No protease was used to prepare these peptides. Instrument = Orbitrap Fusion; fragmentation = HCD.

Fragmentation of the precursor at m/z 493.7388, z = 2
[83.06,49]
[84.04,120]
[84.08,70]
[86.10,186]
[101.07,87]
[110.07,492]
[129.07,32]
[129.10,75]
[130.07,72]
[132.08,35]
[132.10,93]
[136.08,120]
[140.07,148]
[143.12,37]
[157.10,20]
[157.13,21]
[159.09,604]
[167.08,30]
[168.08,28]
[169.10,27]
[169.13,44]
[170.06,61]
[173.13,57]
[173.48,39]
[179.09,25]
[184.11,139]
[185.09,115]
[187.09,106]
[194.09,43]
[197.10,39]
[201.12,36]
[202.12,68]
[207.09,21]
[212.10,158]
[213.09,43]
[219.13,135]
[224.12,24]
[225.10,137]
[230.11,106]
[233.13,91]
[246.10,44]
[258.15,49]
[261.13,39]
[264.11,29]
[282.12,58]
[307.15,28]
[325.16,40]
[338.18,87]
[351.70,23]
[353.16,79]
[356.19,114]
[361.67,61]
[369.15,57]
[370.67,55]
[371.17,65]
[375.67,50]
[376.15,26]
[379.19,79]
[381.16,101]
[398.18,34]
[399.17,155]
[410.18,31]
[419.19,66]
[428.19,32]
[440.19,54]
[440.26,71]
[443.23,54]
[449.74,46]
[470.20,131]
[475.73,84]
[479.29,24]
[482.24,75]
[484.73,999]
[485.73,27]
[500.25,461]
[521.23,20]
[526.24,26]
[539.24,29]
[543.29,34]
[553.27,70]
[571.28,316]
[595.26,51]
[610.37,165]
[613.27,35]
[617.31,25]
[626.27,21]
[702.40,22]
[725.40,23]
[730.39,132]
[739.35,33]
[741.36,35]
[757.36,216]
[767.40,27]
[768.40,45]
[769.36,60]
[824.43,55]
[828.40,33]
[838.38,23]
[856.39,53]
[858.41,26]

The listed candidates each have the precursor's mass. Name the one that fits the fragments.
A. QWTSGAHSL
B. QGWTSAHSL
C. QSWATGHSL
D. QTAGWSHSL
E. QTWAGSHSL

Choice E (QTWAGSHSL).

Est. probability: 99%
Fragment annotation: 132.10 y1, 219.13 y2, 356.19 y3, 443.23 y4, 500.25 y5, 571.28 y6, 757.36 y7, 379.19 y7(2+), 858.41 y8, 230.11 b2, 428.19 b8(2+), 201.12 y2-18, 338.18 y3-18, 482.24 y5-18, 553.27 y6-18, 739.35 y7-18, 212.10 b2-18, 213.09 b2-17, 398.18 b3-18, 399.17 b3-17, 470.20 b4-17, 526.24 b5-18, 613.27 b6-18, 375.67 b7-18(2+), 419.19 b8-18(2+), 101.07 a1, 202.12 a2, 484.73 precursor-18(2+), 129.07 internal AG, 197.10 internal SH-28, 207.09 internal SH-18, 225.10 internal SH, 264.11 internal GSH-18, 282.12 internal GSH, 353.16 internal AGSH, 369.15 internal GSHS, 84.04 imm. Q-17, 86.10 imm. L/I, 110.07 imm. H, 159.09 imm. W